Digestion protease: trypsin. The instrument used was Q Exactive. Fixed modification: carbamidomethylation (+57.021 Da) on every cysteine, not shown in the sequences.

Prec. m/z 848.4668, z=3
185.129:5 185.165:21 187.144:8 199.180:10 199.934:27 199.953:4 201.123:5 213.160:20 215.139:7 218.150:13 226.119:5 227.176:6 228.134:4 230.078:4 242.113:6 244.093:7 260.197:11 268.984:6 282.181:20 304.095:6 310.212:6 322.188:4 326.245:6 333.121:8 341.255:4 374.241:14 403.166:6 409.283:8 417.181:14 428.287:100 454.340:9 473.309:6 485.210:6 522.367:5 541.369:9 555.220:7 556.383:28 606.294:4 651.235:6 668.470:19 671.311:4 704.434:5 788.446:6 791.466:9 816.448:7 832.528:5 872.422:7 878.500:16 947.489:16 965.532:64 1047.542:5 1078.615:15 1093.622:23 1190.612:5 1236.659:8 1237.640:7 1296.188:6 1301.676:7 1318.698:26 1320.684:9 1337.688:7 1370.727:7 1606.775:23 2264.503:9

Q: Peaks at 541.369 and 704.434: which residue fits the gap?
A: It works out to 163.065, which fits tyrosine (Y) (residue mass 163.063).

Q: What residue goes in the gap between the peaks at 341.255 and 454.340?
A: The peaks are 113.085 apart, matching leucine or isoleucine (L/I) with residue mass 113.084.

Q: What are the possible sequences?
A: KVLLTIYNSGDNFLSSSYLPALK 0.99

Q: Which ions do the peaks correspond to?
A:
260.197: y2
282.181: internal LPA
326.245: internal VLL
341.255: b3
428.287: y4
454.340: b4
541.369: y5
668.470: b6
704.434: y6
791.466: y7
878.500: y8
965.532: y9
1078.615: y10
1301.676: b12-17
1318.698: b12
Likely interfering peptide: LGMDVVLAHPEGYNVMEDVVGVAK [z=3] - y2 218.150, y4 374.241, b4 417.181, y5 473.309, y8 816.448, y9 947.489, y15 1606.775